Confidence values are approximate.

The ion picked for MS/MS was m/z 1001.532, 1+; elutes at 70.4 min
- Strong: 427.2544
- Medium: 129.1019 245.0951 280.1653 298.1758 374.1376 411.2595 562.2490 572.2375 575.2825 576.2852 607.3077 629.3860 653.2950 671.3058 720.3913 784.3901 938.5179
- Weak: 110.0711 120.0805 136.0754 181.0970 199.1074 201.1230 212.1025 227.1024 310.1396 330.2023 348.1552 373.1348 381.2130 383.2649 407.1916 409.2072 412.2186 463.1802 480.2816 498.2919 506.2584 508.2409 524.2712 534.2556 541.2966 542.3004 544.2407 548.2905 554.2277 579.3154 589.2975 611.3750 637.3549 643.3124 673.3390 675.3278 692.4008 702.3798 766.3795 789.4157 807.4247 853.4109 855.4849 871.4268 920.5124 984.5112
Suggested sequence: PPDPPAPPTL 0.75; or PPDPPAPPTI 0.20
Neutral mass: 1000.525 Da
Marked peaks for the leading candidate: b3+ at 310.1396, y3+ at 330.2023, b4+ at 407.1916, y4+ at 427.2544, y5-H2O+ at 480.2816, y5+ at 498.2919, b6+ at 575.2825, y7+ at 692.4008, y8-H2O+ at 789.4157, y8+ at 807.4247, precursor-NH3+ at 984.5112

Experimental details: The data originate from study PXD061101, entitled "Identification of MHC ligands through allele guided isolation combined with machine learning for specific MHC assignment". Sample organism: Homo sapiens. W6/32 immunoprecipitation of MHC class I from CHAPS lysates, TFA elution, split onto C18 Sep-Pak with 5/20/35/50% ACN or sequential elution, C18 desalting; nanoLC (EASY-nLC 1200, C18-AQ, 44 min) on Orbitrap Exploris 480 / Q Exactive, DDA. No enzymatic digestion preceded the measurement of these peptides. Fragmentation mode: HCD.